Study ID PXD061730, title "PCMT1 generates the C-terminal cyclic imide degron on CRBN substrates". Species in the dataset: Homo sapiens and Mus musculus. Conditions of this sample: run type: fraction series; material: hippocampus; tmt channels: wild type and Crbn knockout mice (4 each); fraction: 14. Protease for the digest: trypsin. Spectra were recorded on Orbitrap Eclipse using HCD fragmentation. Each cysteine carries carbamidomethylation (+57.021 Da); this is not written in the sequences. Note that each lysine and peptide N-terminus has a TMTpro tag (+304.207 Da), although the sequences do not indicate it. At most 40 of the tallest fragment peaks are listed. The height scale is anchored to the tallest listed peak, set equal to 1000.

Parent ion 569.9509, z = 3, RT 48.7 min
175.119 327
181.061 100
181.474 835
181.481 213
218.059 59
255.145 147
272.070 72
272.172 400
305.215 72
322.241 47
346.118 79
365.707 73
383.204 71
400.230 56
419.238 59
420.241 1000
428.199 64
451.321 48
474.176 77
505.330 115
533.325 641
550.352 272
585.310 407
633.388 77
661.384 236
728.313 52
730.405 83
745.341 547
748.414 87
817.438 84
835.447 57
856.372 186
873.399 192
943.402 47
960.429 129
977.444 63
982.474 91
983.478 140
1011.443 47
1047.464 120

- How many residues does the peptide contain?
  It has 12 residues.

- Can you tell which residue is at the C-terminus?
  Arginine, symbol R.

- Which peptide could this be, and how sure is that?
  DLQSSQCGQQPR (confidence 0.99)

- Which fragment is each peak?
  175.119 = y1, 272.172 = y2, 400.230 = y3, 585.310 = y5, 745.341 = y6, 873.399 = y7, 960.429 = y8, 1047.464 = y9, 420.241 = b1, 533.325 = b2, 661.384 = b3, 748.414 = b4, 835.447 = b5, 255.145 = y2-NH3, 383.204 = y3-NH3, 728.313 = y6-NH3, 856.372 = y7-NH3, 943.402 = y8-NH3, 730.405 = b4-H2O, 817.438 = b5-H2O, 505.330 = a2, 633.388 = a3, 218.059 = int(CG), 346.118 = int(QCG), 474.176 = int(QCGQ), 305.215 = intact tag